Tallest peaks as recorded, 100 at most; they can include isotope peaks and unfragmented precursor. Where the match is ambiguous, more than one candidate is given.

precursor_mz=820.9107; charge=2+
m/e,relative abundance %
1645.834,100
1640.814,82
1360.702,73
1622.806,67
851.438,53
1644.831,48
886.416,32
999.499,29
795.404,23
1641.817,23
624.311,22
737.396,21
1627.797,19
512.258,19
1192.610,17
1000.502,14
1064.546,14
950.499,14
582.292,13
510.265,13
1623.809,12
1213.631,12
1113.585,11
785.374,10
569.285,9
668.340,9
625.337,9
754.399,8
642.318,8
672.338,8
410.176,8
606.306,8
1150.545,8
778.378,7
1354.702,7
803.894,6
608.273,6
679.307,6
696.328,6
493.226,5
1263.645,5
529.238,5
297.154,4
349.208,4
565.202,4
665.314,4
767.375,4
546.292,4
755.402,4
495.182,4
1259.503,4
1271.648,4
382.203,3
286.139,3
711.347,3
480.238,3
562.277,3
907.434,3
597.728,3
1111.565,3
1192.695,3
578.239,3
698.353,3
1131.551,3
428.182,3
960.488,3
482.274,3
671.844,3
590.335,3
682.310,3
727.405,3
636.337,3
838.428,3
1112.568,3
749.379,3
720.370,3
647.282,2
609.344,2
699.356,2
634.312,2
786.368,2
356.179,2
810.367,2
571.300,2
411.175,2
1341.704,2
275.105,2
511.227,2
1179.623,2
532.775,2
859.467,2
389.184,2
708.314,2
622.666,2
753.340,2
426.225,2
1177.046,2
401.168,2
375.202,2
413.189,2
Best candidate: AGNGQTILTSEGYTTK 99%
Formula: C69H113N19O27 | Mass error: +0.9 ppm | Bonds covered: 8 of 15 | From protein: DUF1508 domain-containing protein (SAMN05444388_11277, A0A1M5TXF6) | Position in protein: 20-35 | Residues the ladder does not order: A1-G4, S10-E11, G12-Y13, T14-K16
Ions assigned: y3 (349.208), y5 (569.285), y7 (785.374), y8 (886.416), y9 (999.499), y11 (1213.631), y12 (1341.704), b5 (428.182), b6 (529.238), b7 (642.318), b5-H2O (410.176), b6-H2O (511.227), b7-H2O (624.311), b8-H2O (737.396), b9-H2O (838.428), precursor (1640.814), y9 13C (1000.502), precursor 13C (1641.817)

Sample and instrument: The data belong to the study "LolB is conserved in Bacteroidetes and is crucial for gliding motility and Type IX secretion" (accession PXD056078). The biological material was derived from Flavobacterium johnsoniae. The proteins were cleaved with trypsin. Data were collected on timsTOF Pro.